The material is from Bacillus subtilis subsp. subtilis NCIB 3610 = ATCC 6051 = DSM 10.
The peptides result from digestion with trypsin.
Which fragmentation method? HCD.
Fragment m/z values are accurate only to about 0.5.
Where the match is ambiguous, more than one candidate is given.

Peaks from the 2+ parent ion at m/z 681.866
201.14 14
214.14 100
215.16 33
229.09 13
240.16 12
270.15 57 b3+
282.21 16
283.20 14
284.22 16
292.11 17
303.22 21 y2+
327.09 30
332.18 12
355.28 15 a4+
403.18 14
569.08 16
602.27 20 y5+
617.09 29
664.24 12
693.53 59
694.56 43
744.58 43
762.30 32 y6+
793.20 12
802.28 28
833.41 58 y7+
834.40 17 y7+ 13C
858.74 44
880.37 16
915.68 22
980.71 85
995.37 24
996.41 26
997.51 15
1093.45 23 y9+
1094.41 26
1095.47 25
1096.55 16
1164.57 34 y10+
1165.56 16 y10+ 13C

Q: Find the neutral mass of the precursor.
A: Taking the proton mass 1.00728 off the m/z and then multiplying by 2 gives 1361.717 Da.

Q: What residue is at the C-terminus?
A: Arginine, i.e. R.

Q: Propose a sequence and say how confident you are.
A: VVALFAC[Carbamidomethyl]GLEQR
Reliability: very high, 99%

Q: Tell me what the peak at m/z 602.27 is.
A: It is y5+ at m/z 602.27: the last 5 residues (GLEQR), charge 1+.

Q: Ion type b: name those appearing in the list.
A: b3.

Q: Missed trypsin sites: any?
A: No, none.